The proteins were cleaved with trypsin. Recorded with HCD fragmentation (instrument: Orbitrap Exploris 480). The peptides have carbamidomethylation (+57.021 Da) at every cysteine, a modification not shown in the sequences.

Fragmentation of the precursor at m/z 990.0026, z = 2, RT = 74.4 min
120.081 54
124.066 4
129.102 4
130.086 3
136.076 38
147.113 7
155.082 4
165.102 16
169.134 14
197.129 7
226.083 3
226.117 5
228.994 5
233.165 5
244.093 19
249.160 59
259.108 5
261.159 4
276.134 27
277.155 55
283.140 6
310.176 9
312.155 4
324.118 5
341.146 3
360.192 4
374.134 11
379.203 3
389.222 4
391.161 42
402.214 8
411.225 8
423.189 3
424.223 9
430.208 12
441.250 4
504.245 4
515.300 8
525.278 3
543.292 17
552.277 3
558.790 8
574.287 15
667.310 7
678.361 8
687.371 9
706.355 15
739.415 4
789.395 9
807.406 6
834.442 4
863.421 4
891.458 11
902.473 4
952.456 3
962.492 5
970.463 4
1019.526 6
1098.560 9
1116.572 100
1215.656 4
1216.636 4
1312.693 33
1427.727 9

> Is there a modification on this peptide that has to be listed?
No, nothing to report.

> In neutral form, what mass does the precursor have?
1977.991 Da, from (m/z − 1.00728) × 2.

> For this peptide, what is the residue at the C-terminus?
It is lysine (K).

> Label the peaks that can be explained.
147.113 [y1 +K], 310.176 [y2 +Y], 411.225 [y3 +T], 574.287 [y4 +Y], 687.371 [y5 +L], 834.442 [y6 +F], 891.458 [y7 +G], 962.492 [y8 +A], 1019.526 [y9 +G], 1116.572 [y10 +P], 558.790 [y10++], 1215.656 [y11 +V], 1312.693 [y12 +P], 1427.727 [y13 +D], 277.155 [b2 +YL], 424.223 [b3 +F], 552.277 [b4 +Q], 667.310 [b5 +D], 863.421 [b7 +PV], 129.102 [y1-H2O], 130.086 [y1-NH3], 1098.560 [y10-H2O], 249.160 [a2], 155.082 [internal PG], 169.134 [internal PV-CO], 197.129 [internal PV], 226.117 [internal PGA], 233.165 [internal LF-CO], 244.093 [internal QD], 261.159 [internal LF], 276.134 [internal FQ], 283.140 [internal PGAG], 312.155 [internal DPV], 341.146 [internal QDP], 389.222 [internal LFQ], 391.161 [internal FQD], 430.208 [internal PGAGF], 504.245 [internal LFQD], 543.292 [internal PGAGFL], 120.081 [imm F], 136.076 [imm Y]

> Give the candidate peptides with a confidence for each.
YLFQDPVPGAGFLYTYK (99%)

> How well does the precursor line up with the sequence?
From the calculated m/z, 990.0011, an error of +1.5 ppm follows.

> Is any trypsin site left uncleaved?
There are none.

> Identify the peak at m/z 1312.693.
m/z 1312.693 corresponds to y12, i.e. the last 12 residues (PVPGAGFLYTYK), charge 1+.

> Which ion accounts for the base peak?
Peak at m/z 1116.572, assigned y10: the last 10 residues (PGAGFLYTYK), charge 1+.